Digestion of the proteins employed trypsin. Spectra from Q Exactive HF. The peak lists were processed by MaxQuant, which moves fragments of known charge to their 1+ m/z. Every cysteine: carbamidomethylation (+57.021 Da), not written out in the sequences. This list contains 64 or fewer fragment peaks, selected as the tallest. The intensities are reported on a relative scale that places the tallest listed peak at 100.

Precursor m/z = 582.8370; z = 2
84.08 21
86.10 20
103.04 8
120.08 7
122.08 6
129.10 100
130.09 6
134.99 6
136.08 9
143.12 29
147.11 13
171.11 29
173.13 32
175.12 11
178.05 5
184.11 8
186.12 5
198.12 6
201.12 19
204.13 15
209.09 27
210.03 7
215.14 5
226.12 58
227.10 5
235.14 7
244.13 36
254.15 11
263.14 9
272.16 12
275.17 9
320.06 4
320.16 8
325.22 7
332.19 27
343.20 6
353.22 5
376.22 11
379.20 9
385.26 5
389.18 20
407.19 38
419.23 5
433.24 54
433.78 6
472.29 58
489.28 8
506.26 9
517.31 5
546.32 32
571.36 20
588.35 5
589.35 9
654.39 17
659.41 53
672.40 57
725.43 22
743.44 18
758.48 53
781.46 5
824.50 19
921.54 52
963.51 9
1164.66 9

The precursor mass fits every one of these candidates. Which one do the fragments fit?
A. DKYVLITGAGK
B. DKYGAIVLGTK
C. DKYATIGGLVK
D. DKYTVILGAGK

It is A, DKYVLITGAGK. The b and y ions that match come to 12 for A, 5 for B, 5 for C and 8 for D.

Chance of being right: 99%
What each peak is:
y1-H2O 129.10
b2-H2O 226.12
y5 433.24
y7 659.41
y8 758.48
y9 921.54
b3 407.19
b2 244.13
y6 546.32
y4 332.19
immonium K-NH3 84.08
immonium L/I 86.10
b3-H2O 389.18
y2 204.13
y1 147.11
internal-ITG 272.16
internal-ITG-H2O 254.15
internal-YVL 376.22
immonium Y 136.08
precursor 1164.66
b4 506.26
y3 275.17
internal-YV 263.14
a3 379.20
internal-YV-CO 235.14
internal-ITGA 343.20
y1-NH3 130.09
b2-NH3 227.10
internal-IT 215.14
y2-H2O 186.12